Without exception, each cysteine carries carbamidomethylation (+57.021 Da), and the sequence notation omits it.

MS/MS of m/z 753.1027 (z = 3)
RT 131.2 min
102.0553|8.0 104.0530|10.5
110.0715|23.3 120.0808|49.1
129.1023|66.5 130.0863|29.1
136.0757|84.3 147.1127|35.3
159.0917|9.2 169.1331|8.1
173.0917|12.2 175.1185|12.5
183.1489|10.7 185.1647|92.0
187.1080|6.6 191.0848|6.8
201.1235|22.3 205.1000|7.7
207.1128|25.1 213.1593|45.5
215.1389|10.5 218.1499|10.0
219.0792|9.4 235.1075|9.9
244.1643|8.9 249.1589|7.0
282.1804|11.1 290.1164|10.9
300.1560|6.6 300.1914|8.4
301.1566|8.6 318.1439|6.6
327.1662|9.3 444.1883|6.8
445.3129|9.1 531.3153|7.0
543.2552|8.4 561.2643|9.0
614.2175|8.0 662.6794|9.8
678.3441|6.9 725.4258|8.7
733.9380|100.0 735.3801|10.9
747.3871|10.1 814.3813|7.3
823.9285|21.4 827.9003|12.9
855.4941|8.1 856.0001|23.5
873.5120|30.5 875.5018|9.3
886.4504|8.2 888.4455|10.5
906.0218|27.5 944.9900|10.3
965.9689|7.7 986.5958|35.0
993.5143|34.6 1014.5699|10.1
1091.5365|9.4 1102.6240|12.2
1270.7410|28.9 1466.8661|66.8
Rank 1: VLSFTGSVPVGNIITQQAGIKK [0.90]
Modified residues: none; Elemental formula: C102H173N27O30; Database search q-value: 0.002; Neutral mass: 2256.286 Da
Assigned peaks: 120.0808 imm. F, 129.1023 y1-H2O, 130.0863 y1-NH3, 147.1127 y1, 185.1647 a2, 187.1080 int SV, 201.1235 int LS, 207.1128 int SF-CO, 213.1593 b2, 215.1389 int IT, 235.1075 int SF, 282.1804 b3-H2O, 300.1914 b3, 445.3129 y4, 725.4258 y14-NH3++, 733.9380 y14++, 855.4941 y17++, 873.5120 y8, 906.0218 y18++, 986.5958 y9, 1270.7410 y12, 1466.8661 y14

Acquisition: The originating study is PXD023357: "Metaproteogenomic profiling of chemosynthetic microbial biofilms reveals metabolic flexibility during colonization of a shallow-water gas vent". The sample: organism: microbial mat metagenome (Epsilon- and Gammaproteobacteria); material: filamentous microbial biofilm; setting: shallow-water marine gas vent, about 3 m depth; extract: total protein, Laemmli buffer and urea, in-gel trypsin digest; method: label-free nanoLC-MS/MS, C18, Q Exactive HF, data-dependent acquisition. Proteins were subjected to digestion with trypsin.